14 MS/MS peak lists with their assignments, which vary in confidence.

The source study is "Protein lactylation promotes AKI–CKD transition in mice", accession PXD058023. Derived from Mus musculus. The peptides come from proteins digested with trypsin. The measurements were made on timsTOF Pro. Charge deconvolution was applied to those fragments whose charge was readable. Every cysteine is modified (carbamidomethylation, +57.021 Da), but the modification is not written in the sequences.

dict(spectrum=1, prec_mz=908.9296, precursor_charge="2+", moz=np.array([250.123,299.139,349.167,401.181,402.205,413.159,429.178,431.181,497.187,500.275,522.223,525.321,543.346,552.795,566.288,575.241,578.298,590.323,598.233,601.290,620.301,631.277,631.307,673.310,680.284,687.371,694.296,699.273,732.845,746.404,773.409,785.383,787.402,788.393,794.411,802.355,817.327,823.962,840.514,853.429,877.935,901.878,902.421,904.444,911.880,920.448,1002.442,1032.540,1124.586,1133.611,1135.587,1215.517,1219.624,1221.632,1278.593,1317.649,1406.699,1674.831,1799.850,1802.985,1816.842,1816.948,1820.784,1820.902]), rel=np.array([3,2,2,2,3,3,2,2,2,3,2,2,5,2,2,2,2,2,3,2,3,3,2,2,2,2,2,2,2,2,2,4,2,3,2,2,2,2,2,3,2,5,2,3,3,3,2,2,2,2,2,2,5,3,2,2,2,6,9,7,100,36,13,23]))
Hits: no reliable match

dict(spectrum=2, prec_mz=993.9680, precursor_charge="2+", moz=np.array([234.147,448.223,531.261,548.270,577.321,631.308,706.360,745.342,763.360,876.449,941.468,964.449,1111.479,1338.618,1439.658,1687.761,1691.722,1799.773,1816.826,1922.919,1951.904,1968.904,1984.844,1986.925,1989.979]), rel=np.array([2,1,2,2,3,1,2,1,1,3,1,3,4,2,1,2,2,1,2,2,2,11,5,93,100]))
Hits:
  VAEFTTNLM[+15.9949]EEEEK[+86.0368]SK (uncertain)
Assigned peaks:
234.147 → y2
548.270 → b5
577.321 → y4
631.308 → b6-H2O
706.360 → y5
745.342 → b7-H2O
763.360 → b7
876.449 → b8
964.449 → y7
1111.479 → y8
1338.618 → y10
1439.658 → y11
1687.761 → y13
1799.773 → y14-NH3
1816.826 → y14
1986.925 → parent

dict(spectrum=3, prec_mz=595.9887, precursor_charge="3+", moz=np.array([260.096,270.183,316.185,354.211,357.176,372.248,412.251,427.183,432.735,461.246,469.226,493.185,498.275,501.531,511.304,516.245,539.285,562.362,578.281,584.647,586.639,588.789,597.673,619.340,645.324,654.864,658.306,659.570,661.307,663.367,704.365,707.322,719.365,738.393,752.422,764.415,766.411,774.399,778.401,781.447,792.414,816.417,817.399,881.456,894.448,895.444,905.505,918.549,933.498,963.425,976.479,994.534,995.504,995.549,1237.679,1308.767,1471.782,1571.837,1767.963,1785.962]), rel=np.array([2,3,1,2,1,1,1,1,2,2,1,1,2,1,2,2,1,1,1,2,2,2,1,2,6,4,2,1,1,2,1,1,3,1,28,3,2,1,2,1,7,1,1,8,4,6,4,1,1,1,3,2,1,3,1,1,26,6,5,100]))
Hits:
  K[+86.0368]TYAEILEPFHPVR (uncertain)
Assigned peaks:
316.185 → b2
354.211 → y3-NH3
461.246 → b3-H2O
661.307 → b5-H2O
752.422 → y6
764.415 → a6
774.399 → b6-H2O
792.414 → b6
881.456 → y7
905.505 → b7
994.534 → y8
1571.837 → y13
1785.962 → parent

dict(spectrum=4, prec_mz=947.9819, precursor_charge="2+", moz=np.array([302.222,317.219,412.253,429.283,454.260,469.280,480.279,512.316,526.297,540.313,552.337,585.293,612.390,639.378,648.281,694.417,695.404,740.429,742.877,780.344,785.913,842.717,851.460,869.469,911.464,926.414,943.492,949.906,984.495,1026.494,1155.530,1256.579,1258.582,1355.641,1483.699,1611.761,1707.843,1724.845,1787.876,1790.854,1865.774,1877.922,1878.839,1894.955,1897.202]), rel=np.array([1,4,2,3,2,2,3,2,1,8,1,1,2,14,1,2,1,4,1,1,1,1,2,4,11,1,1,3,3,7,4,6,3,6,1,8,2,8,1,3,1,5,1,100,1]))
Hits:
  AVLQQVTEDGCK[+86.0368]YGLK (probable)
Chemical formula: C82H135N21O28S
Matched intensity: 83%
Taxon: Mus musculus
Order not shown by the fragments: A1-V2, G10-C11, G14-K16
Assigned peaks:
317.219 → y3
412.253 → b4
480.279 → y4
512.316 → a5
540.313 → b5
639.378 → b6
694.417 → y5
740.429 → b7
851.460 → b8-H2O
869.469 → b8
911.464 → y7
984.495 → b9
1026.494 → y8
1155.530 → y9
1256.579 → y10
1355.641 → y11
1483.699 → y12
1611.761 → y13
1724.845 → y14
1894.955 → parent

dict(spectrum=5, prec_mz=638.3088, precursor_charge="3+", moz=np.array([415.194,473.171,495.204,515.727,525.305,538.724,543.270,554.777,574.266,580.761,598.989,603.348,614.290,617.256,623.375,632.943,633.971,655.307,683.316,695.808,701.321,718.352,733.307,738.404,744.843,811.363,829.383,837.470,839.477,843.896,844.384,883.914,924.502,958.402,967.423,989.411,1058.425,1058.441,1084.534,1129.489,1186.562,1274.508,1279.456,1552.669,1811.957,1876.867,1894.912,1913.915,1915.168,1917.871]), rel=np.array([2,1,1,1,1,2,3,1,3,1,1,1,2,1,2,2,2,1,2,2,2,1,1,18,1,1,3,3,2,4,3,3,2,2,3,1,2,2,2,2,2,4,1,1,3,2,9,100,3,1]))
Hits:
  YEHALSQCSVDVYK[+86.0368]K (probable)
Chemical formula: C84H129N21O28S
Matched intensity: 23%
Taxon: Mus musculus
Order not shown by the fragments: Y1-L5, V12-Y13
Assigned peaks:
415.194 → b7^2
495.204 → b8^2
538.724 → b9^2
614.290 → b5
623.375 → y4
683.316 → b6-H2O
701.321 → b6
738.404 → y5
811.363 → b7-H2O
829.383 → b7
837.470 → y6
883.914 → b14^2
924.502 → y7
989.411 → b8
1058.441 → b9-H2O
1084.534 → y8
1552.669 → b13

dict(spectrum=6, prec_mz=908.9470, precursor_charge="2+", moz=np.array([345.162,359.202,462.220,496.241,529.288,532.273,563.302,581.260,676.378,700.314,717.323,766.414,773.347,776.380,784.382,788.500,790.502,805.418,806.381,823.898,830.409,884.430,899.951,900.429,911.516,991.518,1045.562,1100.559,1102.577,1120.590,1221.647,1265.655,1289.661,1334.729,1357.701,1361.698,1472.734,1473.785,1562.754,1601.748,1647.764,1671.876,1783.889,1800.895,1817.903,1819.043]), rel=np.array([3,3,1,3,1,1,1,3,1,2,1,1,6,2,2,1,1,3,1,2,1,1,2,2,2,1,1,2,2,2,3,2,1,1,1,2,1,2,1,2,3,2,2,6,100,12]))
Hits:
  GLQAEAM[+15.9949]LK[+86.0368]NYFDSK (uncertain)
Assigned peaks:
496.241 → y4
717.323 → b7
766.414 → b8-CH4SO
773.347 → y6
823.898 → y13^2
830.409 → b8
900.429 → parent-NH3^2
1100.559 → y8

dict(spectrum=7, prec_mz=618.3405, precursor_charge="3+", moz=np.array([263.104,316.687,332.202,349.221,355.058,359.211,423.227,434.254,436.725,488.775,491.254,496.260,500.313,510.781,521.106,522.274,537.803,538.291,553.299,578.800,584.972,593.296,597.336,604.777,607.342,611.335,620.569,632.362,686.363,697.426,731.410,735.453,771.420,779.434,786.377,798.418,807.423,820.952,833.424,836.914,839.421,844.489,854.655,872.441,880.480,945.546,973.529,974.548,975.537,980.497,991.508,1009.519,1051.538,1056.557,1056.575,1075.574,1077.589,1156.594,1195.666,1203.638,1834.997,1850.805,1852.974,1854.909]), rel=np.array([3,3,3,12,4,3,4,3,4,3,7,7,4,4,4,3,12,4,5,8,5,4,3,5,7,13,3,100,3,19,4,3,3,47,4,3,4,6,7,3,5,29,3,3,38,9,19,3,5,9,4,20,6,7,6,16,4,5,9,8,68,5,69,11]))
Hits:
  KSPGLK[+86.0368]FETFPTSVTK (outside chance)
Assigned peaks:
316.687 → y6^2
349.221 → b6^2
434.254 → y4
491.254 → int K[+86.0368]FE
496.260 → y9-H2O^2
537.803 → b9^2
578.800 → y10^2
611.335 → b10^2
632.362 → y6
697.426 → b6
779.434 → y7
844.489 → b7
880.480 → y8
945.546 → a8
973.529 → b8
991.508 → y9-H2O
1009.519 → y9
1056.575 → b9-H2O
1156.594 → y10
1203.638 → b10-H2O

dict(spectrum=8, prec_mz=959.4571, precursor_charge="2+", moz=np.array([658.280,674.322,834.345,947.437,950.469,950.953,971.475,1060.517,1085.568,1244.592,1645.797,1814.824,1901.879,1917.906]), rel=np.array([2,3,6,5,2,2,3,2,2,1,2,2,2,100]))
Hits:
  SGQQEGAK[+72.0211]LLCGGGAAADR (uncertain)
Assigned peaks:
658.280 → b7
674.322 → y8
834.345 → y9
947.437 → y10
950.953 → parent-NH3^2
971.475 → b9
1060.517 → y11
1244.592 → b11
1645.797 → y16
1917.906 → parent

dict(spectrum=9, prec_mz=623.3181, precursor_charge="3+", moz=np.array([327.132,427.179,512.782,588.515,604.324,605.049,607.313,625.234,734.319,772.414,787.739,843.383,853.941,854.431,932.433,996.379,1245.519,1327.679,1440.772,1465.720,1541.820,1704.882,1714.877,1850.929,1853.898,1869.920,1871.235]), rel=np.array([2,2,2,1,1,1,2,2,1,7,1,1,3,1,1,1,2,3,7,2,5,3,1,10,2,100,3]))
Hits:
  YYTLEEIQK[+86.0368]HKDSK (outside chance)
  YYTLEEIQKHK[+86.0368]DSK (outside chance)
Positional isomers that this scan does not fully resolve.
Assigned peaks, assuming the first:
327.132 → b2
1327.679 → y10
1440.772 → y11
1541.820 → y12
1704.882 → y13

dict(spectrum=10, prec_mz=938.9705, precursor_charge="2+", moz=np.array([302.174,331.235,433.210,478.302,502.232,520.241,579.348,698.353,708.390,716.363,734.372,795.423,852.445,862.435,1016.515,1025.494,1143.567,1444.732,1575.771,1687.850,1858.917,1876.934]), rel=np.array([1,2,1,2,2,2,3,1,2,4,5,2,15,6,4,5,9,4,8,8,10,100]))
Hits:
  TSIMSK[+86.0368]QYGSETFLAK (probable)
Chemical formula: C83H133N19O28S
Matched intensity: 89%
Order not shown by the fragments: T1-I3, L14-K16
Assigned peaks:
302.174 → b3
331.235 → y3
433.210 → b4
478.302 → y4
502.232 → b5-H2O
520.241 → b5
579.348 → y5
708.390 → y6
716.363 → b6-H2O
734.372 → b6
795.423 → y7
852.445 → y8
862.435 → b7
1025.494 → b8
1143.567 → y10
1444.732 → y12
1575.771 → y13
1876.934 → parent

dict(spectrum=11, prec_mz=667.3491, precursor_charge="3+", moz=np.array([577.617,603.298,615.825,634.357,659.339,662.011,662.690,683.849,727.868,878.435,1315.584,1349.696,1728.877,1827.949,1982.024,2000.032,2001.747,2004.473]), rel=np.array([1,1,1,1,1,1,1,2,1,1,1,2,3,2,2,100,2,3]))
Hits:
  ATVELHEDKK[+86.0368]EGYPAVK (outside chance)
  ATVELHEDK[+86.0368]KEGYPAVK (outside chance)
Positional isomers that this scan does not fully resolve.
Assigned peaks, assuming the first:
634.357 → y6
683.849 → b11^2
1349.696 → y11
1728.877 → y14
1827.949 → y15
2000.032 → parent

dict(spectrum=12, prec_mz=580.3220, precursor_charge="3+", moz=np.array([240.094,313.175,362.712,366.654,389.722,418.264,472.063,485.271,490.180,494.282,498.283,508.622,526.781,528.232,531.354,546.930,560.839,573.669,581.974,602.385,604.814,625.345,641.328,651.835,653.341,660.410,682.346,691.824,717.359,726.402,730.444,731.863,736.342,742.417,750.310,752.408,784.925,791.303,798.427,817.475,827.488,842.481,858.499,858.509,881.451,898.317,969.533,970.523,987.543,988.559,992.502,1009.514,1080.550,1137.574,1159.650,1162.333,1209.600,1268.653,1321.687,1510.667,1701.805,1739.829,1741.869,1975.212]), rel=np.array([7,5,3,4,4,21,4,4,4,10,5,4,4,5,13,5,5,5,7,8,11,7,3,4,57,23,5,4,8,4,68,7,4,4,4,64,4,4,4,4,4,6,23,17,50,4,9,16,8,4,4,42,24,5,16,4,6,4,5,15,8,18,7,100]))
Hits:
  THLPGFVEQAGALK[+72.0211]AK (favoured)
  THLPGFVEQAGALKAK[+72.0211] (outside chance)
Positional isomers that this scan does not fully resolve.
Taxon: Mus musculus
Assigned peaks, assuming the first:
418.264 → y3
485.271 → y9-H2O^2
494.282 → y9^2
531.354 → y4
602.385 → y5
604.814 → b12^2
625.345 → a6
653.341 → b6
730.444 → y7
742.417 → y14-NH3^2
752.408 → b7
858.499 → y8
881.451 → b8
969.533 → y9-H2O
970.523 → y9-NH3
987.543 → y9
992.502 → b9-NH3
1009.514 → b9
1080.550 → b10
1137.574 → b11
1321.687 → b13

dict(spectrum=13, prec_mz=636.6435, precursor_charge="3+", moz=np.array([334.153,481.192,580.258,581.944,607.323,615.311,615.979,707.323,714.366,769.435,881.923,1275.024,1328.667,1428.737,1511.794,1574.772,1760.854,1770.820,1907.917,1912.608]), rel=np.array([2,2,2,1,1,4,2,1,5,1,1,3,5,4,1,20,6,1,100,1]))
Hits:
  FWM[+15.9949]VVK[+86.0368]EDGHMVTAR (outside chance)
Assigned peaks:
334.153 → b2
481.192 → b3
580.258 → b4
615.311 → y10^2
714.366 → y6
1328.667 → y11
1574.772 → y13
1760.854 → y14
1907.917 → parent

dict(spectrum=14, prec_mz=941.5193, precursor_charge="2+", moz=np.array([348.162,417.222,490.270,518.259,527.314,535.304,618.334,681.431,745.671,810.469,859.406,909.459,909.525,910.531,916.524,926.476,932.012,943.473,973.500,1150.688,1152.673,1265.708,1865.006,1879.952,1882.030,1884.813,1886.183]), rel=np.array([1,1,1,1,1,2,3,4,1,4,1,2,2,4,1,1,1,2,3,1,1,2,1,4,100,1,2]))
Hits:
  K[+72.0211]M[+15.9949]GLVDQLVEPLGPGIK (uncertain)
Assigned peaks:
348.162 → b2
490.270 → a4
518.259 → b4
681.431 → y7
810.469 → y8
909.525 → y9
973.500 → b8
1150.688 → y11
1265.708 → y12
1882.030 → parent